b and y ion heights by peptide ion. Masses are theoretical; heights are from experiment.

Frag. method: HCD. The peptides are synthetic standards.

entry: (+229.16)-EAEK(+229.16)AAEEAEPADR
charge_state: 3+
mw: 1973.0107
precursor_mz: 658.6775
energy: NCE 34
ions:
  175.119: 100  # y1
  290.146: 3  # y2
  359.213: 14  # b1
  430.250: 5  # b2
  458.236: 70  # y4
  458.779: 14  # b4²⁺
  494.297: 14  # b5²⁺
  529.816: 21  # b6²⁺
  559.292: 8  # b3
  587.278: 3  # y5
  594.337: 28  # b7²⁺
  694.377: 24  # b9²⁺
  708.370: 8  # y11²⁺
  758.898: 73  # b10²⁺
  772.891: 3  # y12²⁺
  787.358: 6  # y7
  807.425: 2  # b11²⁺
  808.410: 10  # y13²⁺
  842.943: 4  # b12²⁺
  900.457: 33  # b13²⁺
  916.401: 3  # y8
  987.438: 3  # y9
  1058.475: 2  # y10

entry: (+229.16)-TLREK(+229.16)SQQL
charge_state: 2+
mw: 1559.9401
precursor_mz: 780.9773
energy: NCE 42
ions:
  331.218: 75  # b1
  444.302: 48  # b2
  543.855: 29  # b5²⁺
  587.371: 34  # b6²⁺
  600.403: 44  # b3
  651.401: 95  # b7²⁺
  715.430: 100  # b8²⁺
  729.446: 80  # b4
  832.509: 33  # y5
  961.552: 41  # y6
  1117.653: 23  # y7

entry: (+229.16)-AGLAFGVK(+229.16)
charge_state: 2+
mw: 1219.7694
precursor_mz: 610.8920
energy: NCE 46
ions:
  301.207: 51  # b1
  358.229: 100  # b2
  376.276: 62  # y1
  471.313: 93  # b3
  475.344: 15  # y2
  532.366: 35  # y3
  542.350: 74  # b4
  679.434: 24  # y4
  689.418: 24  # b5
  746.440: 30  # b6
  750.471: 14  # y5
  845.508: 4  # b7
  863.555: 4  # y6
  920.577: 5  # y7

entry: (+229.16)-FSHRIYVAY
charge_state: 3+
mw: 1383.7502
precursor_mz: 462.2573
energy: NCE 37
ions:
  182.081: 72  # y1
  253.118: 10  # y2
  301.168: 1  # b3²⁺
  377.239: 7  # b1
  379.219: 70  # b4²⁺
  435.761: 37  # b5²⁺
  464.271: 7  # b2
  517.293: 100  # b6²⁺
  566.827: 40  # b7²⁺
  601.330: 8  # b3
  602.345: 15  # b8²⁺
  757.431: 2  # b4
  870.515: 2  # b5
  1033.578: 5  # b6
  1132.646: 2  # b7

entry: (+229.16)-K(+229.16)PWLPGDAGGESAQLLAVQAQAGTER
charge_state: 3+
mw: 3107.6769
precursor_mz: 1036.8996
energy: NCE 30
ions:
  175.119: 8  # y1
  294.218: 5  # b1²⁺
  304.162: 2  # y2
  405.209: 3  # y3
  435.784: 11  # b3²⁺
  462.231: 12  # y4
  492.326: 44  # b4²⁺
  533.268: 15  # y5
  540.852: 2  # b5²⁺
  569.363: 3  # b6²⁺
  587.428: 39  # b1
  626.876: 61  # b7²⁺
  628.852: 1  # y12²⁺
  661.326: 16  # y6
  662.395: 11  # b8²⁺
  690.906: 8  # b9²⁺
  719.416: 9  # b10²⁺
  732.363: 32  # y7
  783.938: 35  # b11²⁺
  827.454: 33  # b12²⁺
  860.422: 55  # y8
  862.972: 36  # b13²⁺
  870.560: 10  # b3
  927.002: 100  # b14²⁺
  959.490: 52  # y9
  983.544: 65  # b15²⁺
  1030.528: 83  # y10
  1040.086: 47  # b16²⁺
  1063.527: 13  # y22²⁺
  1075.604: 36  # b17²⁺
  1120.069: 1  # y23²⁺
  1125.138: 15  # b18²⁺
  1137.719: 1  # b6
  1143.612: 63  # y11
  1189.168: 7  # b19²⁺
  1224.686: 3  # b20²⁺
  1252.745: 9  # b7
  1256.696: 30  # y12
  1261.635: 2  # y25²⁺
  1288.715: 2  # b21²⁺
  1323.782: 5  # b8
  1324.234: 2  # b22²⁺
  1380.804: 3  # b9
  1384.754: 16  # y13
  1437.825: 2  # b10
  1455.791: 7  # y14
  1467.790: 1  # b25²⁺
  1542.823: 8  # y15
  1566.868: 4  # b11
  1653.900: 2  # b12
  1671.866: 1  # y16
  1724.937: 3  # b13
  1728.887: 1  # y17
  1785.909: 2  # y18
  1852.996: 1  # b14
  1856.946: 4  # y19

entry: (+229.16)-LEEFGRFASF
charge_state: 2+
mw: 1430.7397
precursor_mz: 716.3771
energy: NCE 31
ions:
  166.086: 30  # y1
  253.118: 58  # y2
  324.155: 7  # y3
  343.254: 67  # b1
  471.224: 5  # y4
  472.297: 63  # b2
  481.269: 100  # b6²⁺
  554.803: 22  # b7²⁺
  590.322: 50  # b8²⁺
  601.339: 93  # b3
  627.325: 4  # y5
  633.838: 82  # b9²⁺
  684.346: 32  # y6
  748.408: 44  # b4
  805.429: 22  # b5
  831.415: 64  # y7
  960.457: 43  # y8
  1089.500: 73  # y9
  1179.636: 3  # b8

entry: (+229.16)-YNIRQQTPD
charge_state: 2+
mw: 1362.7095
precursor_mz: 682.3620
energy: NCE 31
ions:
  231.098: 100  # y2
  332.145: 15  # y3
  388.734: 7  # b4²⁺
  393.234: 15  # b1
  452.764: 6  # b5²⁺
  507.276: 12  # b2
  516.793: 9  # b6²⁺
  567.317: 18  # b7²⁺
  588.262: 1  # y5
  615.843: 1  # b8²⁺
  620.361: 10  # b3
  744.363: 3  # y6
  776.462: 2  # b4
  857.448: 2  # y7
  971.490: 4  # y8
  1133.626: 1  # b7

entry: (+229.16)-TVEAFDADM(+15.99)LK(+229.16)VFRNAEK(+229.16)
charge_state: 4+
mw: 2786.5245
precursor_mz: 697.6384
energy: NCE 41
ions:
  331.218: 56  # b1
  376.276: 72  # y1
  423.753: 5  # y5²⁺
  430.286: 47  # b2
  483.970: 5  # y8³⁺
  497.288: 7  # y6²⁺
  505.318: 25  # y2
  521.664: 14  # y9³⁺
  546.822: 12  # y7²⁺
  559.329: 100  # b3
  570.676: 5  # y10³⁺
  576.355: 29  # y3
  630.366: 99  # b4
  632.697: 3  # y12³⁺
  690.398: 31  # y4
  725.451: 10  # y8²⁺
  777.434: 25  # b5
  781.993: 8  # y9²⁺
  846.500: 5  # y5
  848.455: 4  # b11²⁺
  892.461: 70  # b6
  948.542: 4  # y12²⁺
  963.498: 10  # b7
  993.568: 4  # y6
  1006.056: 5  # y13²⁺
  1078.525: 34  # b8
  1092.636: 4  # y7
  1106.595: 3  # b15²⁺
  1206.635: 13  # b17²⁺

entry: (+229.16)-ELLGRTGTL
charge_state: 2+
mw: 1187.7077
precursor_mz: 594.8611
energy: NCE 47
ions:
  132.102: 22  # y1
  233.150: 19  # y2
  359.213: 95  # b1
  399.755: 10  # b5²⁺
  472.297: 100  # b2
  478.790: 4  # b7²⁺
  529.314: 8  # b8²⁺
  547.320: 5  # y5
  585.381: 58  # b3
  604.341: 24  # y6
  642.402: 34  # b4
  717.425: 29  # y7
  830.509: 25  # y8

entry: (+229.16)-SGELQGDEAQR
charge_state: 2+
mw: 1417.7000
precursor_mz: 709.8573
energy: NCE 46
ions:
  175.119: 50  # y1
  303.178: 6  # y2
  317.202: 11  # b1
  374.215: 30  # y3
  503.257: 100  # y4
  616.350: 25  # b4
  618.284: 2  # y5
  675.306: 4  # y6
  744.409: 9  # b5
  801.430: 4  # b6
  803.364: 2  # y7
  916.448: 26  # y8
  1045.491: 3  # y9
  1102.512: 2  # y10
  1116.537: 1  # b9

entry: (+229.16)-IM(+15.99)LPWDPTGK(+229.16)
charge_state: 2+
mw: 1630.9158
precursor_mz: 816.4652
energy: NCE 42
ions:
  343.254: 37  # b1
  376.276: 10  # y1
  433.297: 19  # y2
  490.290: 26  # b2
  534.345: 7  # y3
  603.374: 5  # b3
  631.398: 100  # y4
  746.425: 10  # y5
  932.504: 2  # y6
  1001.533: 3  # b6
  1029.557: 14  # y7
  1142.641: 1  # y8